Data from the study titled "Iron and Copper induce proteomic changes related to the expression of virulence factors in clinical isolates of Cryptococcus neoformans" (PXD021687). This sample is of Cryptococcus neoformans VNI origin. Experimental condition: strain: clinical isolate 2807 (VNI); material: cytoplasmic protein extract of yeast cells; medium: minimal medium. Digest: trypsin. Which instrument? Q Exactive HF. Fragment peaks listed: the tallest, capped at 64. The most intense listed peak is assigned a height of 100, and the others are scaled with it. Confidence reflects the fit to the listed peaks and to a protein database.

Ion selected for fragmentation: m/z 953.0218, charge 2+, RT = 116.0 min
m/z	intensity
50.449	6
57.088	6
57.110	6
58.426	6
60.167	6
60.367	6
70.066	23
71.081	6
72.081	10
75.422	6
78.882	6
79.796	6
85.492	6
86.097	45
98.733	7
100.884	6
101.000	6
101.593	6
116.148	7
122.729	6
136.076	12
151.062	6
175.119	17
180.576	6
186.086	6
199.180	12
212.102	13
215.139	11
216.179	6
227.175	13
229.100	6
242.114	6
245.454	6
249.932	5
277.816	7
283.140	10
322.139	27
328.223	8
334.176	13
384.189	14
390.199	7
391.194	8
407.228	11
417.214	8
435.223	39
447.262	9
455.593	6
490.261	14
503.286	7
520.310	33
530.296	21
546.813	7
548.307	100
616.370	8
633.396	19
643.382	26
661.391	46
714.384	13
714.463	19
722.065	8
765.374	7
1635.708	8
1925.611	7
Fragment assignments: 70.066 -> Imm-P, 72.081 -> Imm-V, 86.097 -> Imm-L/I, 136.076 -> Imm-Y, 175.119 -> y_1, 199.180 -> a_2, 215.139 -> internal-LT, 227.175 -> b_2, 322.139 -> internal-TGY, 328.223 -> b_3, 334.176 -> internal-GYI, 391.194 -> y_3, 435.223 -> internal-LTGY, 490.261 -> y_4, 520.310 -> a_5, 530.296 -> b_5-H2O, 548.307 -> b_5, 633.396 -> a_6, 643.382 -> b_6-H2O, 661.391 -> b_6
Putative peptide: ILTGYIPSAEALSVVTDR
Match probability: 0.90
Modified residues: none
Molecular formula: C85H141N21O28
Calculated monoisotopic mass: 1904.0255 Da
Precursor mass error: +1.9 ppm
Share of listed intensity explained: 61%
Bonds covered: 7 of 17
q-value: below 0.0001
Protein: pyridoxal kinase (CNAG_05200, J9VRZ7)
Measured neutral mass: 1904.029 Da
Stretches of unproven order: G4-Y5, P7-V14, T16-D17